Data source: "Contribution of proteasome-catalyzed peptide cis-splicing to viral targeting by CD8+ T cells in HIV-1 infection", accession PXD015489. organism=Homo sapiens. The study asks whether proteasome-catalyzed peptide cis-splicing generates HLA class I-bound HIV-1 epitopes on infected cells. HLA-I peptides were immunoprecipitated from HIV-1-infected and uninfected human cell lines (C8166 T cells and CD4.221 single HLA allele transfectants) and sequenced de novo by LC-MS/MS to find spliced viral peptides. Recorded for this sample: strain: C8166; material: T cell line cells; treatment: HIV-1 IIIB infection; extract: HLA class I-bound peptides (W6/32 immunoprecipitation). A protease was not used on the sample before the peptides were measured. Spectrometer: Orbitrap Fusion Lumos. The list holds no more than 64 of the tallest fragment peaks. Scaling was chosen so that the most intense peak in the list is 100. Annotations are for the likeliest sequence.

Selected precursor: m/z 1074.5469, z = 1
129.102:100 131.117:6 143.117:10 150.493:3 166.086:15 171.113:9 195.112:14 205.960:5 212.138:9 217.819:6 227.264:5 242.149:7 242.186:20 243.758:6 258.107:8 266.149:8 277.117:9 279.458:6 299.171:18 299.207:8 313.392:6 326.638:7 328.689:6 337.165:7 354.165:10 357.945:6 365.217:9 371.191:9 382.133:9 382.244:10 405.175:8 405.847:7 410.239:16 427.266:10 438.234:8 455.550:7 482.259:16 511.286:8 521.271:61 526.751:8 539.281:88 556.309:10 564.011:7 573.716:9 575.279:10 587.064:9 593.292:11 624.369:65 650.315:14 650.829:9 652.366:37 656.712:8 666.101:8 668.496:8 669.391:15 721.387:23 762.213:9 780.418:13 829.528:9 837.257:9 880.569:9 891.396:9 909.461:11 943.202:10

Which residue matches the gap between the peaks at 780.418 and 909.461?
The difference is 129.043, which corresponds to glutamate (E), residue mass 129.043.

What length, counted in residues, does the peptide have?
9 amino acid residues.

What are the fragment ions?
166.086 is y1, 277.117 is y2-H2O, 299.171 is GLQ internal, 299.207 is LKG internal, 354.165 is b3, 371.191 is LQE internal, 405.175 is y3-H2O, 427.266 is KGLQ internal, 482.259 is b4, 511.286 is a5, 521.271 is b5-H2O, 539.281 is b5, 575.279 is y5-H2O, 593.292 is y5, 624.369 is a6, 652.366 is b6, 721.387 is y6, 780.418 is b7, 909.461 is b8

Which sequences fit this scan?
(pyro)-QELKGLQEF, 99%